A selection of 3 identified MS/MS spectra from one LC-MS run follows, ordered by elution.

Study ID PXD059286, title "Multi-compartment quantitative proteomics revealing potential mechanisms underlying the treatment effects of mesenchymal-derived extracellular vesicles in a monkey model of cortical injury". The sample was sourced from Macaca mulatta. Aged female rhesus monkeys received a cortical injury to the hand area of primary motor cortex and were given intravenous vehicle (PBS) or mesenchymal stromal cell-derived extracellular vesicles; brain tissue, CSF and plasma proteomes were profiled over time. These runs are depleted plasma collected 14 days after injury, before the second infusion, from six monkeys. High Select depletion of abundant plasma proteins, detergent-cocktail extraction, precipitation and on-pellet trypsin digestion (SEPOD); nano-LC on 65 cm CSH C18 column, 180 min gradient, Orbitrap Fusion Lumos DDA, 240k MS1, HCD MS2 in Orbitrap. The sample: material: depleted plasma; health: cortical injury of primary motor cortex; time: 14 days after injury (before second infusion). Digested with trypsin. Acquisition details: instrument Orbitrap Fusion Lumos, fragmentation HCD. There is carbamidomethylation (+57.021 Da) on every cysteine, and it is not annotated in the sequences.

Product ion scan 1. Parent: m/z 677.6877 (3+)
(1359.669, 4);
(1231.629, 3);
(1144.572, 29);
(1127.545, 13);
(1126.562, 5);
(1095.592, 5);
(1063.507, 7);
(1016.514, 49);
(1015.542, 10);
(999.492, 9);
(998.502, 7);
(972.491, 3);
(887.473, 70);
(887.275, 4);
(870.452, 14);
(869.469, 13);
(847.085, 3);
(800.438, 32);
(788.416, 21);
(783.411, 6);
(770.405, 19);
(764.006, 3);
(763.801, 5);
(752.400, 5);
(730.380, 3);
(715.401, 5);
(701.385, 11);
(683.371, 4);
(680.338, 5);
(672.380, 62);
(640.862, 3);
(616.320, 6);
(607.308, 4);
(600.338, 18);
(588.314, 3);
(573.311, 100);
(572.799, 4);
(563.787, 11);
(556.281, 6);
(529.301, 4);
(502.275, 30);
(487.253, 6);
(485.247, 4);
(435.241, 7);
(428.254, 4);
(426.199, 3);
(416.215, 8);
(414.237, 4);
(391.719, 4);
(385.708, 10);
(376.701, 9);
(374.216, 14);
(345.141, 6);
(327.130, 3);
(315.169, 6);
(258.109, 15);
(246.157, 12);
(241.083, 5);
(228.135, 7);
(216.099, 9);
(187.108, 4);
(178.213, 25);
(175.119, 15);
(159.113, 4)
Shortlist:
* TAKDALTSVQESQVAQQAR | very high
Matched intensity: 72%; Bond coverage: 14 of 18
Annotation:
(1359.669, 4) (b13);
(1231.629, 3) (b12);
(1144.572, 29) (?);
(1127.545, 13) (?);
(1126.562, 5) (?);
(1095.592, 5) (?);
(1063.507, 7) (?);
(1016.514, 49) (y9);
(1015.542, 10) (b10);
(999.492, 9) (y9-NH3);
(998.502, 7) (?);
(972.491, 3) (?);
(887.473, 70) (?);
(887.275, 4) (?);
(870.452, 14) (b9-NH3);
(869.469, 13) (b9-H2O);
(847.085, 3) (?);
(800.438, 32) (y7);
(788.416, 21) (b8);
(783.411, 6) (y7-NH3);
(770.405, 19) (b8-H2O);
(764.006, 3) (?);
(763.801, 5) (?);
(752.400, 5) (?);
(730.380, 3) (?);
(715.401, 5) (?);
(701.385, 11) (b7);
(683.371, 4) (b7-H2O);
(680.338, 5) (b13^2);
(672.380, 62) (y6);
(640.862, 3) (?);
(616.320, 6) (b12^2);
(607.308, 4) (b12-H2O^2);
(600.338, 18) (b6);
(588.314, 3) (?);
(573.311, 100) (y5);
(572.799, 4) (b11^2);
(563.787, 11) (b11-H2O^2);
(556.281, 6) (y5-NH3);
(529.301, 4) (?);
(502.275, 30) (y4);
(487.253, 6) (b5);
(485.247, 4) (y4-NH3);
(435.241, 7) (b9-H2O^2);
(428.254, 4) (internal KDAL);
(426.199, 3) (?);
(416.215, 8) (b4);
(414.237, 4) (?);
(391.719, 4) (?);
(385.708, 10) (b8-H2O^2);
(376.701, 9) (?);
(374.216, 14) (y3);
(345.141, 6) (internal QES);
(327.130, 3) (internal QES-H2O);
(315.169, 6) (internal AKD);
(258.109, 15) (internal QE);
(246.157, 12) (y2);
(241.083, 5) (?);
(228.135, 7) (internal VQ);
(216.099, 9) (internal SQ);
(187.108, 4) (internal SV);
(178.213, 25) (?);
(175.119, 15) (y1);
(159.113, 4) (internal SV-CO)

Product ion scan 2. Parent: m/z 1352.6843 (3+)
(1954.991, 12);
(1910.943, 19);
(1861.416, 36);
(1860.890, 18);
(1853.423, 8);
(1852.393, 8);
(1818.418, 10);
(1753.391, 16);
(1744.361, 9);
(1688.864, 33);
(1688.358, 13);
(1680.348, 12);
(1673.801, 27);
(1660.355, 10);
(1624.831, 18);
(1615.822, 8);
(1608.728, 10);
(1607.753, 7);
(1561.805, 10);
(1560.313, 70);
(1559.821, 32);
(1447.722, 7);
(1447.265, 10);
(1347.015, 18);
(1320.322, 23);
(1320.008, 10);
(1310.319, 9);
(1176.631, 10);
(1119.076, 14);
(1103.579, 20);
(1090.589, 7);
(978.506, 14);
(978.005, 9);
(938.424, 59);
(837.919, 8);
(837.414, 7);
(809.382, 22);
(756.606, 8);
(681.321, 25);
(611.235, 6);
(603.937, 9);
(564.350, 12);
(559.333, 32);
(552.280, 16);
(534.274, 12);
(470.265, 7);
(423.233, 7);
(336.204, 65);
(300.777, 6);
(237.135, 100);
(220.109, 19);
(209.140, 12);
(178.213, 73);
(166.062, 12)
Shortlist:
* VHVSEEGAEPEAMLQVLGPKPALPAGTEDTAKEDAANRK | high
Matched intensity: 63%; Bond coverage: 14 of 38
Annotation:
(1954.991, 12) (y19);
(1910.943, 19) (?);
(1861.416, 36) (?);
(1860.890, 18) (?);
(1853.423, 8) (?);
(1852.393, 8) (y36-NH3^2);
(1818.418, 10) (?);
(1753.391, 16) (?);
(1744.361, 9) (y34-NH3^2);
(1688.864, 33) (y33^2 13C);
(1688.358, 13) (y33^2);
(1680.348, 12) (?);
(1673.801, 27) (y16);
(1660.355, 10) (?);
(1624.831, 18) (?);
(1615.822, 8) (y31-NH3^2);
(1608.728, 10) (?);
(1607.753, 7) (b15);
(1561.805, 10) (?);
(1560.313, 70) (y30^2 13C);
(1559.821, 32) (y30^2);
(1447.722, 7) (?);
(1447.265, 10) (?);
(1347.015, 18) (precursor-NH3^3);
(1320.322, 23) (?);
(1320.008, 10) (?);
(1310.319, 9) (?);
(1176.631, 10) (?);
(1119.076, 14) (y22^2);
(1103.579, 20) (y10);
(1090.589, 7) (y21^2);
(978.506, 14) (y19^2 13C);
(978.005, 9) (y19^2);
(938.424, 59) (b9);
(837.919, 8) (y16^2 13C);
(837.414, 7) (y16^2);
(809.382, 22) (b8);
(756.606, 8) (?);
(681.321, 25) (b6);
(611.235, 6) (?);
(603.937, 9) (?);
(564.350, 12) (?);
(559.333, 32) (y5);
(552.280, 16) (b5);
(534.274, 12) (b5-H2O);
(470.265, 7) (?);
(423.233, 7) (b4);
(336.204, 65) (b3);
(300.777, 6) (?);
(237.135, 100) (b2);
(220.109, 19) (?);
(209.140, 12) (a2);
(178.213, 73) (?);
(166.062, 12) (?)

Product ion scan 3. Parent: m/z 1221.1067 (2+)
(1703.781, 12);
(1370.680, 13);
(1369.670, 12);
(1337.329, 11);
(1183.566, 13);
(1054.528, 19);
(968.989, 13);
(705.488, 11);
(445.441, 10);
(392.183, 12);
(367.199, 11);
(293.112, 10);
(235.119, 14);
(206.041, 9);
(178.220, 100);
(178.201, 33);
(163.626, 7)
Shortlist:
* EYVLPHFSVSVEPESNFIGYK | high
Matched intensity: 33%; Bond coverage: 7 of 20
Annotation:
(1703.781, 12) (?);
(1370.680, 13) (y12 13C);
(1369.670, 12) (y12);
(1337.329, 11) (?);
(1183.566, 13) (y10);
(1054.528, 19) (y9);
(968.989, 13) (y17^2);
(705.488, 11) (?);
(445.441, 10) (?);
(392.183, 12) (b3);
(367.199, 11) (y3);
(293.112, 10) (b2);
(235.119, 14) (?);
(206.041, 9) (?);
(178.220, 100) (?);
(178.201, 33) (?);
(163.626, 7) (?)